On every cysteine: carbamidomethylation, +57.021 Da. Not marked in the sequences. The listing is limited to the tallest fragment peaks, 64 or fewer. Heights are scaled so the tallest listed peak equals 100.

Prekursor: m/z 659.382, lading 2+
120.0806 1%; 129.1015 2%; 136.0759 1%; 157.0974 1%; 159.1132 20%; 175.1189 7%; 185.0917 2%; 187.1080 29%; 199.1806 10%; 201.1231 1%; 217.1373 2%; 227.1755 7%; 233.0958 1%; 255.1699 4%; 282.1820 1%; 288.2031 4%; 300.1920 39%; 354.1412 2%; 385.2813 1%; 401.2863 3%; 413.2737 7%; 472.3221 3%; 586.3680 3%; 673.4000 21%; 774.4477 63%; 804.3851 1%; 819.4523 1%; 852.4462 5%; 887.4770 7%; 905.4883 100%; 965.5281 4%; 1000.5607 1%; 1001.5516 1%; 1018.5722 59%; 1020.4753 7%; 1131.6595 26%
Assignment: SVLLMTSNAIIR, very strong
Modified residues: none
Monoisotopic mass: 1316.7486 Da
Matched intensity: 92%
Backbone bonds with an ion: 10 of 11
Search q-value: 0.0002
From protein: Protein purity of essence (LOC113494523, A0A7E5VK81)
Position in protein: 808-819
Protein's organism: Trichoplusia ni
Neutral mass: 1316.749 Da
Identified fragments:
159.11 a_2
175.12 y_1
187.11 b_2
199.18 internal-LL-CO
227.18 internal-LL
233.10 internal-MT
282.18 b_3-H2O
288.20 y_2
300.19 b_3
385.28 a_4
401.29 y_3
413.27 b_4
472.32 y_4
586.37 y_5
673.40 y_6
774.45 y_7
887.48 y_8-H2O
905.49 y_8
1000.56 y_9-H2O
1001.55 y_9-NH3
1018.57 y_9
1131.66 y_10

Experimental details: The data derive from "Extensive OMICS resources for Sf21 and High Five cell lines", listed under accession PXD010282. Organisms in this study: Spodoptera frugiperda and Trichoplusia ni. Proteins were digested with trypsin. Processing: isotope clusters collapsed and converted to charge 1; other peaks left as measured.